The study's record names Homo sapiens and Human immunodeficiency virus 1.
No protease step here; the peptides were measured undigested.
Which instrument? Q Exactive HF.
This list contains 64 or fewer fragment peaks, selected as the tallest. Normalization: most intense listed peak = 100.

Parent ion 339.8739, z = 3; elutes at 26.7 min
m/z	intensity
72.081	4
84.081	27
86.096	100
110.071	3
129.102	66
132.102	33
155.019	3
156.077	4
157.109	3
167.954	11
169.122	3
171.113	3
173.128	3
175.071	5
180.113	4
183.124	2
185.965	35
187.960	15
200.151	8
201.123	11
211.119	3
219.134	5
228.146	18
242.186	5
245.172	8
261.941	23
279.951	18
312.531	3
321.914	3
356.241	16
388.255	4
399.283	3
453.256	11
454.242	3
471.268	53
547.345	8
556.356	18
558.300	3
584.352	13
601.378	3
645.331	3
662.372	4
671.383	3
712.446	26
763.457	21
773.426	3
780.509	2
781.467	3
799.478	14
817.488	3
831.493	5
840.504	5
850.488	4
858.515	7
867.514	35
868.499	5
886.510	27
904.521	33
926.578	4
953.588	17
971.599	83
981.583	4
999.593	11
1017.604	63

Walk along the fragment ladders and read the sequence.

Taking the precursor at m/z 339.8739 with its charge of 3+, we get a neutral mass of 1016.600 Da.

y ladder, starting at 19.018 for water plus a proton, read from the C-terminus:
y1 132.102: +113.084 = L/I
y2 219.134: +87.032 = S
y(n) 547.345: +328.211 = a stretch that the mass alone does not identify
y(n) 662.372: +115.027 = D
Final y -> MH+: 355.24 = a stretch that the mass alone does not identify

b ions, from the N-terminus, starting at a proton (1.007):
b2 228.146: +227.139 = a mass that would fit A + R, or L/I + N, or Q + V
b3 356.241: +128.095 = K
b4 471.268: +115.027 = D
b5 584.352: +113.084 = L/I
b6 712.446: +128.094 = K
b7 799.478: +87.032 = S
b8 886.510: +87.032 = S
What remains between the final b ion and the whole peptide (MH+, less water)? 113.09 = L/I

These steps get as far as <gap 227.139>KDLKSSL, leaving the gaps open. L is written for L/I.

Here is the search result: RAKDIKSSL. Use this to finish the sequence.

Gap 227.139 -> RA (227.138)
The whole peptide comes to 1016.598 Da, against 1016.600 measured.

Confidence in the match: 0.99
Peak identities: 84.081 = immonium K-NH3 | 86.096 = immonium L/I | 132.102 = y1 | 200.151 = a2 | 201.123 = y2-H2O | 211.119 = b2-NH3 | 219.134 = y2 | 228.146 = b2 | 356.241 = b3 | 453.256 = b4-H2O | 454.242 = b4-NH3 | 471.268 = b4 | 547.345 = y5 | 556.356 = a5 | 584.352 = b5 | 662.372 = y6 | 712.446 = b6 | 781.467 = b7-H2O | 799.478 = b7 | 858.515 = a8 | 868.499 = b8-H2O | 886.510 = b8 | 1017.604 = prec